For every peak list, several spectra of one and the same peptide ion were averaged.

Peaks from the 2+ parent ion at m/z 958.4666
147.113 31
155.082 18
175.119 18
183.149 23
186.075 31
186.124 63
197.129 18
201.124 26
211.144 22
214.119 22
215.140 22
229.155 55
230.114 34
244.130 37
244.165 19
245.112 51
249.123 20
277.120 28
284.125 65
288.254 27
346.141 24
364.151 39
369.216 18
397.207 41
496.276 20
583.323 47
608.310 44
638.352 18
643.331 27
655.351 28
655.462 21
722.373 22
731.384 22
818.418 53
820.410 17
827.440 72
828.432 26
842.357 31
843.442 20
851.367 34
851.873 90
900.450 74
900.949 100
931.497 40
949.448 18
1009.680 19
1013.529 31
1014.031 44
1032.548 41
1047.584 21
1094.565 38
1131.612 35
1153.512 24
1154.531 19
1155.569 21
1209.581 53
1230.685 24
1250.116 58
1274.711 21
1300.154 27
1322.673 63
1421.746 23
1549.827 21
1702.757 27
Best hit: FESMVIDYLYHTELR (0.99)
PTMs: none; Theoretical neutral mass: 1914.9186 Da; Cleavages seen: 10 of 14; Stretches of unproven order: F1-E2, H11-L14
Peaks accounted for: 1322.67 y10, 818.42 y6, 1209.58 y9, 931.50 y7, 364.15 b3, 1094.57 y8, 655.35 y5, 277.12 b2, 346.14 b3-H2O, 1421.75 y11, 249.12 a2, 175.12 y1, 820.41 y13^2+

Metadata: The sample material stems from Escherichia coli. The method of fragmentation was HCD.